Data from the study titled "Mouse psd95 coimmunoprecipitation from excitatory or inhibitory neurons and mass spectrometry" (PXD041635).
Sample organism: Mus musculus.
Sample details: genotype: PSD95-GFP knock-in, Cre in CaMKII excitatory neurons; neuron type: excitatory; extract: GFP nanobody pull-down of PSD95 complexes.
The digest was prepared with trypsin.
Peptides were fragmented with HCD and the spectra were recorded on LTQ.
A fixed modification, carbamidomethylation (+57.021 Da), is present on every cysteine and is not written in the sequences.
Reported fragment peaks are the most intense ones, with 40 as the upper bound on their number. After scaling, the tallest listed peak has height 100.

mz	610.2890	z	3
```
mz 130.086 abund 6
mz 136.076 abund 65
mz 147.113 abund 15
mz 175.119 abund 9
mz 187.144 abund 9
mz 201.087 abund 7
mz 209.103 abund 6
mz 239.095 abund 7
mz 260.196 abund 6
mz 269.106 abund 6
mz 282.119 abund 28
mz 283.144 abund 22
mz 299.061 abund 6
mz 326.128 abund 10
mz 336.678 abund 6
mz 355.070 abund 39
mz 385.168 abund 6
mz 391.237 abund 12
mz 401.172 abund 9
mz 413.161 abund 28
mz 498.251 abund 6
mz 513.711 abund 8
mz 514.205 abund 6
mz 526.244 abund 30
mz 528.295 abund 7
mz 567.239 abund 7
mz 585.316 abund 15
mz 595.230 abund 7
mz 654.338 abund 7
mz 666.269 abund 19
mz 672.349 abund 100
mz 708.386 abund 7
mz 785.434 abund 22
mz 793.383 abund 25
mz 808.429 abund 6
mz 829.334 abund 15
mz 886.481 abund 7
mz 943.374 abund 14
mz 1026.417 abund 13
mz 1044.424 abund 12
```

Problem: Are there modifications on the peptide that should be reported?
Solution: Yes, the peptide is modified: oxidation on M3.

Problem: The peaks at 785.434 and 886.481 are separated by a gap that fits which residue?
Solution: Between the peaks lies a gap of 101.047, matching threonine (T), for which the residue mass is 101.048.

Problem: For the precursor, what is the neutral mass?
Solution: 1827.845 Da. Working: subtract the proton mass 1.00728 from the m/z, then multiply by 3.

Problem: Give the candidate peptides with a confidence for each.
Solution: YFM[+15.9949]HAYNTISGHMLK - 0.99

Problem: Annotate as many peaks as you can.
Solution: y1-NH3 = 130.086, immonium Y = 136.076, y1 = 147.113, int HA = 209.103, y2 = 260.196, int HM = 269.106, int SGH = 282.119, a2 = 283.144, int GHM = 326.128, y6^2+ = 336.678, y3 = 391.237, int SGHM = 413.161, b8-H2O^2+ = 513.711, b8-NH3^2+ = 514.205, y4 = 528.295, a4 = 567.239, y5 = 585.316, b4 = 595.230, y6-H2O = 654.338, b5 = 666.269, y6 = 672.349, y7 = 785.434, b6 = 829.334, y8 = 886.481, b7 = 943.374, b8-H2O = 1026.417, b8 = 1044.424

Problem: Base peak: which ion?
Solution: m/z 672.349 is y6: the last 6 residues (SGHMLK), charge 1+.